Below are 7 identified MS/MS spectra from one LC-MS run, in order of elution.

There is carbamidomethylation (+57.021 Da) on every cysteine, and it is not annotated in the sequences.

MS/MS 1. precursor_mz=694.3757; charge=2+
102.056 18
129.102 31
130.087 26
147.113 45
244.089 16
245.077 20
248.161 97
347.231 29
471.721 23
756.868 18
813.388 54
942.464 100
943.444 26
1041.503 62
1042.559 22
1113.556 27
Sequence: EREALVDEVVTK - 0.90
Molecular formula: C59H102N16O22; Monoisotopic mass: 1386.7355 Da; Bonds covered: 4 of 11; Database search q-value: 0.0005
Matched peaks:
102.06  a1
129.10  y1-H2O
130.09  y1-NH3
147.11  y1
245.08  internal DE
248.16  y2
347.23  y3
471.72  b8^2+
942.46  b8
1041.50  b9

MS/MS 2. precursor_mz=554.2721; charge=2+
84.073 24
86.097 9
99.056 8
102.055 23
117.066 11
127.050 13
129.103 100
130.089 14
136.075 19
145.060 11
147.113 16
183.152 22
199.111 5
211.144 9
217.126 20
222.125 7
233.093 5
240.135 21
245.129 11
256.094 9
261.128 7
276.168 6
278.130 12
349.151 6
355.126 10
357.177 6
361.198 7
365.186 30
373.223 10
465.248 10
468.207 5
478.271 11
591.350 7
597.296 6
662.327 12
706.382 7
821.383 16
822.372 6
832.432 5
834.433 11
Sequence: GSEGADLISMK - 0.99
Molecular formula: C45H78N12O18S; Monoisotopic mass: 1106.5278 Da; Bonds covered: 7 of 10; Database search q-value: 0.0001
Matched peaks:
86.10  immonium L/I
102.06  immonium E
117.07  a2
127.05  b2-H2O
129.10  y1-H2O
145.06  b2
147.11  y1
256.09  b3-H2O
261.13  y2-NH3
357.18  internal GADL
365.19  y3
478.27  y4
591.35  y5
706.38  y6
834.43  y8

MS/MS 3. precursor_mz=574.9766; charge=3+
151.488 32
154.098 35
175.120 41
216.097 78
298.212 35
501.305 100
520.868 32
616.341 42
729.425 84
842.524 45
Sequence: SQQAELSHIIDIVNR - 0.90
Molecular formula: C73H123N23O25; Monoisotopic mass: 1721.9060 Da; Bonds covered: 6 of 14; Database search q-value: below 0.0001
Matched peaks:
175.12  y1
216.10  b2
501.31  y4
616.34  y5
729.43  y6
842.52  y7

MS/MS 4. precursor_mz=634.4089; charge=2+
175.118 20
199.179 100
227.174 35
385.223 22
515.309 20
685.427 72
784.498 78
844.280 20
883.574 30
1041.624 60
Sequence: LIGTVVGLLNIR - 0.90
Molecular formula: C58H106N16O15; Monoisotopic mass: 1266.8024 Da; Bonds covered: 5 of 11; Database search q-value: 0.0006
Matched peaks:
175.12  y1
199.18  a2
227.17  b2
385.22  y3-NH3
685.43  y6
784.50  y7
883.57  y8
1041.62  y10

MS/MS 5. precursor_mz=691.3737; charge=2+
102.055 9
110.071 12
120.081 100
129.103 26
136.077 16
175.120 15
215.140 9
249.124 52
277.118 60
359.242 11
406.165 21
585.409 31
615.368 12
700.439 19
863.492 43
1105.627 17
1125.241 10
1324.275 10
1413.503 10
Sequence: FEEIYDLIAIR - 0.99
Molecular formula: C65H100N14O19; Monoisotopic mass: 1380.7289 Da; Bonds covered: 7 of 10; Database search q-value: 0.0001
Matched peaks:
102.06  immonium E
120.08  immonium F
136.08  immonium Y
175.12  y1
249.12  a2
277.12  b2
359.24  y3
406.17  b3
585.41  y5
700.44  y6
863.49  y7
1105.63  y9

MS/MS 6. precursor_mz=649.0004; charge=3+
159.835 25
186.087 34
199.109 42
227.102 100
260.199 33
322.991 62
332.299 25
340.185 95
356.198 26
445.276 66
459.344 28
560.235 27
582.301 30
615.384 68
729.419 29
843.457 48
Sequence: GANPELIEMFNNGLANLK - 0.90
Molecular formula: C85H137N23O27S; Monoisotopic mass: 1943.9775 Da; Bonds covered: 5 of 17; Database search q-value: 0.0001
Matched peaks:
260.20  y2
340.19  internal PEL
445.28  y4
615.38  y6
729.42  y7
843.46  y8

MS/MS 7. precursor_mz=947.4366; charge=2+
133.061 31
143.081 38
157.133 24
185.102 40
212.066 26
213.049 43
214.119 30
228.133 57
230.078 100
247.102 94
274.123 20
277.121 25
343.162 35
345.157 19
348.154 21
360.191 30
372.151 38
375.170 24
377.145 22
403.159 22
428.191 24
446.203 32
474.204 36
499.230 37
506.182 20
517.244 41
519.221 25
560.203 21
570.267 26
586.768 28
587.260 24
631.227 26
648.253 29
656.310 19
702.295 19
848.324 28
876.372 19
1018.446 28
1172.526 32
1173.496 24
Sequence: AANDFEAEVAATMAAALNN - 0.90
Molecular formula: C79H124N22O30S; Monoisotopic mass: 1892.8574 Da; Bonds covered: 8 of 18; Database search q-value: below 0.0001
Matched peaks:
133.06  y1
143.08  b2
214.12  internal AAA
228.13  internal LN
230.08  y2-NH3
247.10  y2
274.12  internal MAA
343.16  y3-NH3
345.16  internal MAAA
348.15  internal FEA
360.19  y3
372.15  b4
375.17  internal AATM
377.15  internal NDF
519.22  b5
631.23  b6-NH3
648.25  b6
1018.45  b10
1172.53  b12-H2O
1173.50  b12-NH3

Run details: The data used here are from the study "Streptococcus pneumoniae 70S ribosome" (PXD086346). The sample originates from Streptococcus pneumoniae TIGR4. The sample: strain: TIGR4; material: purified 70S ribosome; extract: in-gel trypsin digest, three gel slices. Digestion was done with trypsin. Instrument of acquisition: Q Exactive HF.